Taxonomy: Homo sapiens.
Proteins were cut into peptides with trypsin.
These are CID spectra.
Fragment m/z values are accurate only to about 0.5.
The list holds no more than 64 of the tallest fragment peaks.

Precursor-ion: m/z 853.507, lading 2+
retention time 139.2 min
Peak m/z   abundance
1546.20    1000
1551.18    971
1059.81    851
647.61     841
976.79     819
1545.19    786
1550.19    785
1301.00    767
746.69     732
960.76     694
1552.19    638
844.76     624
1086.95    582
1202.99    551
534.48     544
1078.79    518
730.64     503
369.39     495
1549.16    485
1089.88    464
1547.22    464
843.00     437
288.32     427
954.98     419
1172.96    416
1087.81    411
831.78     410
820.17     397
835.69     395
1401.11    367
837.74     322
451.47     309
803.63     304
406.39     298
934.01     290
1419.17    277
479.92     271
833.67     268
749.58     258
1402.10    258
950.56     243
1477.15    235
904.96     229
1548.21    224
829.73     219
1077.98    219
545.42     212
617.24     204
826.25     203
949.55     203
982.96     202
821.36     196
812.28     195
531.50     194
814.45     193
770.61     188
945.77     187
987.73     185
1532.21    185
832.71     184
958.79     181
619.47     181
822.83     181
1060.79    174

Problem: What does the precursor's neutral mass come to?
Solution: First m/z − 1.00728, then × 2: 1704.999 Da.

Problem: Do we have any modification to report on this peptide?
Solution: Yes, it has a TMTpro tag on the N-terminus.

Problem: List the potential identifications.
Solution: [TMTpro]-TQIVTEIISEIR
Probability: 0.99
Alternative assignments: none

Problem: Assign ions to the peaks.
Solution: 288.32 is y2 +IR; 730.64 is y6; 960.76 is y8 +TE; 1059.81 is y9 +V; 1172.96 is y10 +I; 1301.00 is y11 +Q; 406.39 is b1 +[TMTpro]-T; 534.48 is b2 +Q; 647.61 is b3 +I; 746.69 is b4 +V; 976.79 is b6 +TE; 1089.88 is b7 +I; 1202.99 is b8 +I; 1532.21 is b11 +SEI; 829.73 is b5-H2O; 958.79 is b6-H2O; 619.47 is a3; 844.76 is precursor-H2O++; 1060.79 is y9 M+1

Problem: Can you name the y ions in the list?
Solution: y2, y6, y8, y9, y10 and y11.

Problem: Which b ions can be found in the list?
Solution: b1, b2, b3, b4, b6, b7, b8 and b11.